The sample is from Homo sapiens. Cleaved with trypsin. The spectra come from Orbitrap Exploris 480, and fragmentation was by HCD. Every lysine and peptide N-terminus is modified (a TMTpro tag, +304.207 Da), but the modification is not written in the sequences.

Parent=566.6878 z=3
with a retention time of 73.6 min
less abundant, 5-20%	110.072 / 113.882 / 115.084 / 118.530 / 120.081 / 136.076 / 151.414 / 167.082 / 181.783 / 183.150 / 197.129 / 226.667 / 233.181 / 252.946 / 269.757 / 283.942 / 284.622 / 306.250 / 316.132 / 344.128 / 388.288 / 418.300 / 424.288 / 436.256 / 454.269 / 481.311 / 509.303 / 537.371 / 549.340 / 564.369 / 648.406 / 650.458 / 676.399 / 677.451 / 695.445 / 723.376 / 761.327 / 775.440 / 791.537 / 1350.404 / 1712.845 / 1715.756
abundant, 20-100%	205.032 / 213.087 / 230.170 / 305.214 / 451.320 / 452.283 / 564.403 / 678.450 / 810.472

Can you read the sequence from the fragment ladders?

Precursor m/z 566.6878 at 3+ works out to 1697.042 Da neutral mass.

y series from the C-terminal end, starting value H2O + H+ (19.018):
y1 451.320: +432.302 = K(+304.21)
y2 564.403: +113.083 = L/I
y3 695.445: +131.042 = M
y4 810.472: +115.027 = D
From the last y ion to the whole peptide (MH+): 887.58 = residues left unassigned

Starting from a proton (1.007), the b series reads from the N-terminus:
b1 452.283: +451.276 = F with the terminal +304.21
b3 678.450: +226.167 = tentatively L/I + L/I
b4 791.537: +113.087 = L/I

Between the cleavages of b 791.537 and y 810.472, by the precursor mass: 97.05 = P

Together the steps give F{226.167}LPDMLK, with each open stretch written as its mass. Any L could be I.

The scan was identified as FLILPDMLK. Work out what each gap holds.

226.167: LI, 226.168 by calculation
Peptide mass: 1697.045 Da (calculated).

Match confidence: 99%
Fragment ions: 451.320: y1 | 452.283: b1 | 678.450: b3 | 213.087: PD internal | 564.403: y2 | 305.214: cleaved tag | 810.472: y4 | 695.445: y3 | 424.288: a1 | 650.458: a3 | 344.128: PDM internal | 120.081: Imm-F | 537.371: a2 | 791.537: b4 | 454.269: y5++